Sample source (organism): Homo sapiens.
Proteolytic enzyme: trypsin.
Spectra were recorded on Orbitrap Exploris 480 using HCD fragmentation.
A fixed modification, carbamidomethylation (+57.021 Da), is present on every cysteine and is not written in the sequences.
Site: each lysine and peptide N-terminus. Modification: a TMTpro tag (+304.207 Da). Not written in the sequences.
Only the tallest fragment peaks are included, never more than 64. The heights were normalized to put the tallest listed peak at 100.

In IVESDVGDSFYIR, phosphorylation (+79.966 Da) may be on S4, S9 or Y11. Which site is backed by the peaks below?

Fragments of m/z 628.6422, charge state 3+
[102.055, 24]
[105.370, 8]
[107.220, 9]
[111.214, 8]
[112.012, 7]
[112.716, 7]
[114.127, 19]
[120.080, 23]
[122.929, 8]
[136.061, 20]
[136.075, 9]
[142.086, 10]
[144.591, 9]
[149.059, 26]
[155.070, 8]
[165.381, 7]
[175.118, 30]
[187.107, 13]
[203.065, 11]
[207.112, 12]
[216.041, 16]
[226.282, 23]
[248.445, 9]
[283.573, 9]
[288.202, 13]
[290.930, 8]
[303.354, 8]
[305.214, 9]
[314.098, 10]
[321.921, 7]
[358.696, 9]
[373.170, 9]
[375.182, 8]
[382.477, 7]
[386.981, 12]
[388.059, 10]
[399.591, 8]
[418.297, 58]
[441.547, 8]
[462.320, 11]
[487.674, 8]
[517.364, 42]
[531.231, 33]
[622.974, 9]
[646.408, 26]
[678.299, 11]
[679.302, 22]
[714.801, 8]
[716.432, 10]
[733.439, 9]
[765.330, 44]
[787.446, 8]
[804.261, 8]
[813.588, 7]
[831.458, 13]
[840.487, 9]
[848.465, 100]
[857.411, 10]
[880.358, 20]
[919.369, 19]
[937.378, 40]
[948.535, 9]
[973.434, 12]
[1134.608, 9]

The evidence from y3 at 531.231 and y4 at 678.299 fits Y11 and not S9. Modification at Y11 explains y5 at 765.330, b5 at 848.465 and y7 at 937.378; modification at S4 does not. It is on Y11, making the peptide IVESDVGDSFY[+79.9663]IR.

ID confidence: 0.99
Fragment annotation: {"848.465": "b5", "418.297": "b1", "765.330": "y5", "517.364": "b2", "937.378": "y7", "531.231": "y3", "175.118": "y1", "646.408": "b3", "102.055": "Imm-E", "120.080": "Imm-F", "880.358": "y6", "919.369": "y7-H2O", "216.041": "Imm-Y(ph)", "288.202": "y2", "203.065": "internal SD", "678.299": "y4", "733.439": "b4", "136.075": "Imm-Y", "305.214": "intact tag"}